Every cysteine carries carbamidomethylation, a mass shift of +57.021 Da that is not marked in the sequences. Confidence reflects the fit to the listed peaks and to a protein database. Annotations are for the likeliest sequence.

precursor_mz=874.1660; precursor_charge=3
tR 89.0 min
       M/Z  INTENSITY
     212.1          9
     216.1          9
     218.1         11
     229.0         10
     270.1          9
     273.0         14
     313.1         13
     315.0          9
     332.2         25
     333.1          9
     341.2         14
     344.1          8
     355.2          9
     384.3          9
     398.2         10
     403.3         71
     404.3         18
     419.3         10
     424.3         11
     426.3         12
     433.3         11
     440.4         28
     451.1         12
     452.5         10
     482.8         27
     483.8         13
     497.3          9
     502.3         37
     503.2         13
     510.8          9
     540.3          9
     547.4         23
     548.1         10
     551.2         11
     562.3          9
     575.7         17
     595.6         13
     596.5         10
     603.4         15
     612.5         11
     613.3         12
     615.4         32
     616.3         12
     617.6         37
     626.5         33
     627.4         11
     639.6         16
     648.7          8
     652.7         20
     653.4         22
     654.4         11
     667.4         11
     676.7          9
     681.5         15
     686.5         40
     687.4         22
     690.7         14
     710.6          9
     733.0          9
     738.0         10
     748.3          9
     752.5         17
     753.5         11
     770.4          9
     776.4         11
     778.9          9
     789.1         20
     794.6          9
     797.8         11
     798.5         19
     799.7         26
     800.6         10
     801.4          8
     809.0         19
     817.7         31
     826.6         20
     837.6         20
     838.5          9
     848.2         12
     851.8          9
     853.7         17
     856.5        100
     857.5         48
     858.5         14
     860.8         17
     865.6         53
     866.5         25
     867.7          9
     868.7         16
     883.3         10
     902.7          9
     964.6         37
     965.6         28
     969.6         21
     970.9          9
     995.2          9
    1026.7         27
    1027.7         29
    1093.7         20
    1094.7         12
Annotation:
y2	218.1
y3	332.2
y4	403.3
y5	502.3
y6	615.4
y7	686.5
y9	856.5
y10	969.6
y11	1026.7
b4	440.4
b8	752.5
b9	865.6
b9^2	433.3
b10	964.6
b10^2	482.8
b11	1093.7
b13^2	626.5
b15^2	690.7
b18^2	826.6
y26^3 or b18-H2O^2	817.7
y4 iso1	404.3
y5 iso1	503.2
y6 iso1	616.3
y7 iso1	687.4
y9 iso1	857.5
b9 iso1	866.5
b10 iso1	965.6
b11 iso1	1094.7
Interpretation: GLLRPGGTIVEGTAGNTGIGLALVANAK
Confidence: 99%
Other candidates: n/a
Modifications: none
Intensity explained: 48%
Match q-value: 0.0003
Observed mass: 2619.476 Da
Stretches of unproven order: G1-R4, P5-T8, G12-T13, A14-G15, N16-T17, G20-L21, A27-K28

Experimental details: Species in the dataset: Rhizobium sp. Leaf68 and Sphingomonas sp. Leaf257. The protease here was trypsin. Setup: Orbitrap Fusion, HCD. Fragments were measured at unit resolution, so match them within 0.5 m/z.